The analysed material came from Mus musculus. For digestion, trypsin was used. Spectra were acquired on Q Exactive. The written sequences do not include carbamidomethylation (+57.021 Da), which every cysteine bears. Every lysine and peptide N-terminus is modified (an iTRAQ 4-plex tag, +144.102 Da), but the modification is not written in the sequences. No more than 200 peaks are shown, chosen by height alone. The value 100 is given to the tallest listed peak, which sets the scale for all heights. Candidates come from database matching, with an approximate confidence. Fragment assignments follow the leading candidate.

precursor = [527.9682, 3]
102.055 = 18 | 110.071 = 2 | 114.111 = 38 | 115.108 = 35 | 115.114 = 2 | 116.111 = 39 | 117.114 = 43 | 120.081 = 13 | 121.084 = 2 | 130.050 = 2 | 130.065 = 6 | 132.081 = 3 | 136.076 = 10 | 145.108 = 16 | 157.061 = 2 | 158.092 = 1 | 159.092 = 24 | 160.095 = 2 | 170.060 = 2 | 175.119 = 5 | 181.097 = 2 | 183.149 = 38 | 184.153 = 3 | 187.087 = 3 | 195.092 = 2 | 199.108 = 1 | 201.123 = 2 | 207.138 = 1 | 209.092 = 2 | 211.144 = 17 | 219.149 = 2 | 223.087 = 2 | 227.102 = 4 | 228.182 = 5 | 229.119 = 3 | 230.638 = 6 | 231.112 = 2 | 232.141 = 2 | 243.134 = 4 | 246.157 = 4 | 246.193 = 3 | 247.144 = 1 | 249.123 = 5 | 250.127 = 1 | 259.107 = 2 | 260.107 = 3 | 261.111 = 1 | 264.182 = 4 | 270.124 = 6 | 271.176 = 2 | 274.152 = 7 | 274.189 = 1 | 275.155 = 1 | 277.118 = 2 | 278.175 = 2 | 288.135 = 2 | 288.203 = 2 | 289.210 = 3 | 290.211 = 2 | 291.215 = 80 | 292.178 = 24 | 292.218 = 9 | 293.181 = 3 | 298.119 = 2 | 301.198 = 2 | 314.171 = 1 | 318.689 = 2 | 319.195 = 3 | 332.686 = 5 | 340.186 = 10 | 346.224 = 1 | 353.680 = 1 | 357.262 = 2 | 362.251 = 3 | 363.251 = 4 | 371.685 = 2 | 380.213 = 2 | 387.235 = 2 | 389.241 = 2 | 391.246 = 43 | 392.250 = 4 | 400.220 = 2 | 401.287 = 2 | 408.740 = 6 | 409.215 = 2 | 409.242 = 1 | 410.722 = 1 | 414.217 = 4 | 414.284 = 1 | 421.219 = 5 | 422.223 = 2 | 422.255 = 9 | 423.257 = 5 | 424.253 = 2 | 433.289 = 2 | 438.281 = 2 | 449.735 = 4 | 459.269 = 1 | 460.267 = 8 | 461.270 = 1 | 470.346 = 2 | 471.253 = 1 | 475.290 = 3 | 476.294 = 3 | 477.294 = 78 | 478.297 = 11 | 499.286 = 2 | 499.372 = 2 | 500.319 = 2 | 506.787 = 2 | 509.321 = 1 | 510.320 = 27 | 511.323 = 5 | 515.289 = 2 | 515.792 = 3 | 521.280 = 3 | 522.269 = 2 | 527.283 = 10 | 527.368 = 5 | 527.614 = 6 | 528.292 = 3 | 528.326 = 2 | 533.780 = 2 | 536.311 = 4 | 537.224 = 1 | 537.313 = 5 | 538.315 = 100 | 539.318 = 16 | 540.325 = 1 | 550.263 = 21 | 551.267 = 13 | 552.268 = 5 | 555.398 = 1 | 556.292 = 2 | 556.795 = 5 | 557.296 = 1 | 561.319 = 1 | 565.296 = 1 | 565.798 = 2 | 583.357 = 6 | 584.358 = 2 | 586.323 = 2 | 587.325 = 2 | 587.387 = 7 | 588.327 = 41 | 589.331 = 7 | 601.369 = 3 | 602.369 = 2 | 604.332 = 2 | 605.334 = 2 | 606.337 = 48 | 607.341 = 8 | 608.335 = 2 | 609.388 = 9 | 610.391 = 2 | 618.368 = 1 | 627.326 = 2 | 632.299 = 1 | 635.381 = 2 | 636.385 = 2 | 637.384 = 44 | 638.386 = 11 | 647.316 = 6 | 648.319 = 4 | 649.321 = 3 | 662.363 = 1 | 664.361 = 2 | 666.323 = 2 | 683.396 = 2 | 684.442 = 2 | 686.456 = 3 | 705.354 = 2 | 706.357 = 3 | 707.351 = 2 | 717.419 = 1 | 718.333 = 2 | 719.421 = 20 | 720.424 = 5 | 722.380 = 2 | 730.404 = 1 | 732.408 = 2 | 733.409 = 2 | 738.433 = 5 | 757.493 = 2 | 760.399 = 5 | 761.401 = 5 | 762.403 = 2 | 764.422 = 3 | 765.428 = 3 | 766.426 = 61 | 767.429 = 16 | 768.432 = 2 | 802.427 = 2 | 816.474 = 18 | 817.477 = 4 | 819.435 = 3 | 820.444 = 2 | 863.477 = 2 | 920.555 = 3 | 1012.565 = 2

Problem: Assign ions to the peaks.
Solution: 291.215 y1, 477.294 y2, 606.337 y3, 719.421 y4, 816.474 y5, 408.740 y5^2, 292.178 b1, 391.246 b2, 538.315 b3, 637.384 b4, 766.426 b5, 863.477 b6, 274.189 y1-NH3, 460.267 y2-NH3, 230.638 y2-NH3^2, 588.327 y3-H2O, 264.182 a1, 363.251 a2, 510.320 a3, 609.388 a4, 738.433 a5, 183.149 int PL-CO, 199.108 int EP-CO, 201.123 int VE-CO, 209.092 int EP-H2O, 211.144 int PL, 219.149 int VF-CO, 227.102 int EP, 229.119 int VE, 243.134 int LE, 247.144 int VF, 340.186 int EPL, 102.055 immonium E, 120.081 immonium F, 159.092 immonium W, 145.108 cleaved tag, 114.111 tag reporter, 115.108 tag reporter, 115.114 tag reporter, 116.111 tag reporter, 117.114 tag reporter, 121.084 immonium F M+1, 160.095 immonium W M+1, 184.153 int PL-CO M+1, 292.218 y1 M+1, 293.181 b1 M+1, 392.250 b2 M+1, 409.242 y5^2 M+1, 461.270 y2-NH3 M+1, 478.297 y2 M+1, 511.323 a3 M+1, 539.318 b3 M+1, 540.325 b3 M+2, 589.331 y3-H2O M+1, 607.341 y3 M+1, 610.391 a4 M+1, 638.386 b4 M+1, 720.424 y4 M+1, 767.429 b5 M+1, 768.432 b5 M+2, 817.477 y5 M+1

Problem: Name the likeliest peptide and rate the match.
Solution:
#1 FVFVEPLEWK: 99%

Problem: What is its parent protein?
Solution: Outer dynein arm-docking complex subunit 2 (Odad2, B2RY50), residues 51 to 60.

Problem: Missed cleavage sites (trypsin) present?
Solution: Missed cleavages: none.

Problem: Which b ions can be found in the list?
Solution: b1, b2, b3, b4, b5 and b6.